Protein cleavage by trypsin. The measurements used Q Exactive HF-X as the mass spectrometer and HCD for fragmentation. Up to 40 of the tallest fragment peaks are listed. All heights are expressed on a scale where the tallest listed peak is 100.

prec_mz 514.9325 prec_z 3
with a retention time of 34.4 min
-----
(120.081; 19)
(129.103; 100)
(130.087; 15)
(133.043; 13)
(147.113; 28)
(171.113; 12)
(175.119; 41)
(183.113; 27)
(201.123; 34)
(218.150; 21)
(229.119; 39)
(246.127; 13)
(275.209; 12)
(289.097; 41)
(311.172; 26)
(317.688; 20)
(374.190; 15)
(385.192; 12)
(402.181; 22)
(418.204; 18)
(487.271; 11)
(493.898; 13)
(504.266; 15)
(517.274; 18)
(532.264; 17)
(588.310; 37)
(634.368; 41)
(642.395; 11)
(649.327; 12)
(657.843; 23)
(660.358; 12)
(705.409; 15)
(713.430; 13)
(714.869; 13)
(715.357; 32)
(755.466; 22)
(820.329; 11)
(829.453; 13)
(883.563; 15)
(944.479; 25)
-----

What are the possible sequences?
LDAGNKDLQAVQDR
Confidence in the match: 99%

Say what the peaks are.
y1 at 175.119 | a2 at 201.123 | b2 at 229.119 | y3 at 418.204 | y4 at 517.274 | y5 at 588.310 | y12-NH3^2 at 649.327 | y12^2 at 657.843 | y13^2 at 715.357 | y7 at 829.453 | y8 at 944.479

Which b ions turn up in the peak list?
b2.